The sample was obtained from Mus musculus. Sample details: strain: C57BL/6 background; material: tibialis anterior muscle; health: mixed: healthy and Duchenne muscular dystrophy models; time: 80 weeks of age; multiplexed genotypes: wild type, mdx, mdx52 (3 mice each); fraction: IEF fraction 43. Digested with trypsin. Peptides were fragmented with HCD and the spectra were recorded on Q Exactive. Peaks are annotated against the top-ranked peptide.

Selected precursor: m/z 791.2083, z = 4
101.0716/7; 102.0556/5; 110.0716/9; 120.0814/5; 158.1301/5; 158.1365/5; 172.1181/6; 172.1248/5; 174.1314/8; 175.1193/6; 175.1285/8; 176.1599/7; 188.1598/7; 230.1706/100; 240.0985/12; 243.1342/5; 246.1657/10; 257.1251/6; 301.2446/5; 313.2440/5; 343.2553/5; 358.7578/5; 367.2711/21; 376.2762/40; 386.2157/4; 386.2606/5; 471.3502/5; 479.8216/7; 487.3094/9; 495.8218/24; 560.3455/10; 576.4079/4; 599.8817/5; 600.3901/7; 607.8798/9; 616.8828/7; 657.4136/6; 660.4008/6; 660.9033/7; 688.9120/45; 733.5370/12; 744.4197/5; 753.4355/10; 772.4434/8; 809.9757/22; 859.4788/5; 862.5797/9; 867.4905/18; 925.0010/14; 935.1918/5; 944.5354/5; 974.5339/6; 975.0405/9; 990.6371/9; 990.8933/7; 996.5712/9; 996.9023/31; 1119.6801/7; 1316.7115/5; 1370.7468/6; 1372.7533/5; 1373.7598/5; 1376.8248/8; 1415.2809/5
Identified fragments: no assignments
Candidate: no reliable match
Precursor neutral mass: 3160.804 Da